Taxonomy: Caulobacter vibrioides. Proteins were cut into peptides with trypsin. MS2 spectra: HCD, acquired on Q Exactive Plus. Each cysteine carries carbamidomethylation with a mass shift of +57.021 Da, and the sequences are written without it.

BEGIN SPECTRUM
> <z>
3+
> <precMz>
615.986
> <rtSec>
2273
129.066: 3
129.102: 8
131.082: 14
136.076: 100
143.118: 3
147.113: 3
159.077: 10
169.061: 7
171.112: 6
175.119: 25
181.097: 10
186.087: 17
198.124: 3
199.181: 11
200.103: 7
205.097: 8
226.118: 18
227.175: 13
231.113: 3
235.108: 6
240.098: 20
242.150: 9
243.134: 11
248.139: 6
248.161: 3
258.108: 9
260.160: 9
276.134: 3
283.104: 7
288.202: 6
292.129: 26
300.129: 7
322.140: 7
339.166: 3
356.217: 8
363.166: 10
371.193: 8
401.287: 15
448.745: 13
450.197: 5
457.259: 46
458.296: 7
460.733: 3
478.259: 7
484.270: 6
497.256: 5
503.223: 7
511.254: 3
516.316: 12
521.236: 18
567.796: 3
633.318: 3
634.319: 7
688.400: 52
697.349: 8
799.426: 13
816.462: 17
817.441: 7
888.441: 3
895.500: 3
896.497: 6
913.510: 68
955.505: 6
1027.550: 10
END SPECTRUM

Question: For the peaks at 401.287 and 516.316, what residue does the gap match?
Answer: A gap of 115.029 fits aspartate (D), residue mass 115.027.

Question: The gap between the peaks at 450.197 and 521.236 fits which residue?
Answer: That is a gap of 71.039, so it matches alanine (A) (residue mass 71.037).

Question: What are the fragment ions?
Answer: y(1) +R at 175.12 | y(2) +I at 288.20 | y(3) +L at 401.29 | y(4) +D at 516.32 | y(6) +AT at 688.40 | y(7) +Q at 816.46 | y(8) +P at 913.51 | y(8)^2 at 457.26 | y(9) +N at 1027.55 | b(2) +SA at 159.08 | b(3) +Y at 322.14 | b(4) +Q at 450.20 | b(5) +A at 521.24 | b(6) +I at 634.32 | y(7)-NH3 at 799.43 | y(8)-H2O at 895.50 | y(8)-NH3^2 at 448.75 | b(5)-H2O at 503.22 | a(2) at 131.08 | internal IG-CO at 143.12 | internal IG at 171.11 | internal GQ at 186.09 | internal PQ-CO at 198.12 | internal LI-CO at 199.18 | internal QA at 200.10 | internal PQ at 226.12 | internal LI at 227.18 | internal AY at 235.11 | internal AIG at 242.15 | internal YQ at 292.13 | internal GQN at 300.13 | internal AYQ at 363.17 | imm Y at 136.08

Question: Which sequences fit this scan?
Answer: SAYQAIGQNPQATDLIR, very high, 99%